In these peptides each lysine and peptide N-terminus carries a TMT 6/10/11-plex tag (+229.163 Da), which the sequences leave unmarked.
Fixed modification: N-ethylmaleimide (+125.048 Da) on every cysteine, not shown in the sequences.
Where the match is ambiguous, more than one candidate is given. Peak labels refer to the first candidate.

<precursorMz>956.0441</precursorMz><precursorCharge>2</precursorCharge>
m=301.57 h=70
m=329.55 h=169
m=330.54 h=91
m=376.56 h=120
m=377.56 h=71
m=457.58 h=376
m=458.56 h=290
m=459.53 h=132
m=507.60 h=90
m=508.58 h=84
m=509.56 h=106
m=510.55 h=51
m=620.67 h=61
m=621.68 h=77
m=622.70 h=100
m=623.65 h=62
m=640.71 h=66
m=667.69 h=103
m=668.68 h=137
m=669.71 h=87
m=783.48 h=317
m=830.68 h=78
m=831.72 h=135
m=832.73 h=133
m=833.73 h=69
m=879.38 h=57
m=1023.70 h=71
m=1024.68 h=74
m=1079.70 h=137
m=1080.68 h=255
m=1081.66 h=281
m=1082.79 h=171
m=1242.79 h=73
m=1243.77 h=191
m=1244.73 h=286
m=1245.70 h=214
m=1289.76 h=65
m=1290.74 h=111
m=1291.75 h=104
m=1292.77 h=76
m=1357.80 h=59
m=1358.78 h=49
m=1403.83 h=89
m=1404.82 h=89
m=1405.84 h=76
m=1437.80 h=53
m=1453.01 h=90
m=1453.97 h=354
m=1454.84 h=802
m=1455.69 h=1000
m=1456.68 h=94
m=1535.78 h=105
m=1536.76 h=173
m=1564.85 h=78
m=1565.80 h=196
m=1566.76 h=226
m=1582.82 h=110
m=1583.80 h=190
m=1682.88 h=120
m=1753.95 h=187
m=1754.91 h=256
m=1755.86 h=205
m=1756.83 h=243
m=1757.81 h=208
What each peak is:
376.56 → y1 +K
831.72 → y5
1243.77 → y9
622.70 → y9^2
1453.97 → y11 +PL
1582.82 → y12 +E
329.55 → b1 +V
668.68 → b4 +EPL
1023.70 → b7 +AFH
1080.68 → b8 +G
1535.78 → b12
1564.85 → y12-H2O
301.57 → a1
640.71 → a4
Likeliest peptide: VEPLAFHGTPEQK
Chance of being right: 0.98
Other possibilities: nothing close
Elemental formula: C82[13C]8H141N19[15N]2O24 | Backbone bonds with an ion: 6 of 12 | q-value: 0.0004 | Organism: Mus musculus | Precursor neutral mass: 1910.074 Da | Order not shown by the fragments: P3-L4, A5-H7, T9-Q12

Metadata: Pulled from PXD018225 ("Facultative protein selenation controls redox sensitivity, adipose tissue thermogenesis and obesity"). Taxonomy: Mus musculus. Cleaved with trypsin. For these measurements the instrument was LTQ Orbitrap Velos and fragmentation was done by CID. MS2 resolution: low (0.5 m/z tolerance).